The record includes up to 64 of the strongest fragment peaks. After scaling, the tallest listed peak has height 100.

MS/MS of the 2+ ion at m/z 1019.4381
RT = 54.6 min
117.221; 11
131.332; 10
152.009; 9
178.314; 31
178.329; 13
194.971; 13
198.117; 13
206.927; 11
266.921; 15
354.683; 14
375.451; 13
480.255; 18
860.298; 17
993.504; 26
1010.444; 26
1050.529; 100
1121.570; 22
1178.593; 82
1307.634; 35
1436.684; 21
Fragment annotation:
| m/z | ion |
|---|---|
| 480.255 | y4 |
| 993.504 | y11 |
| 1050.529 | y12 +G |
| 1121.570 | y13 +A |
| 1178.593 | y14 +G |
| 1307.634 | y15 +E |
| 1436.684 | y16 +E |
| 860.298 | b9 |
| 1010.444 | precursor-H2O++ |
Candidates, best first:
1) GGDGADEEEGAGGGGASALSAFR, 90%
Mods: none
Formula: C81H124N26O36
Theoretical neutral mass: 2036.8672 Da
Explained intensity: 69%
Bond coverage: 7 of 22
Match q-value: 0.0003

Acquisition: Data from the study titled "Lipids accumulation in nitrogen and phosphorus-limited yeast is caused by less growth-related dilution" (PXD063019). The study's record names Yarrowia lipolytica and Rhodotorula toruloides. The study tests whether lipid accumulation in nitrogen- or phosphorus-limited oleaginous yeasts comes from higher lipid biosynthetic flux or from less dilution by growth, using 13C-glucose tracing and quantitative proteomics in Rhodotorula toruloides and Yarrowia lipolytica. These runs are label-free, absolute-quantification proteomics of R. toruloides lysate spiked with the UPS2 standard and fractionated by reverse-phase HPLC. Sample details: strain: IFO0880; material: cells; method: label-free data-dependent acquisition, Orbitrap Fusion Lumos. Enzyme: trypsin. Tandem mass spectra were obtained by HCD.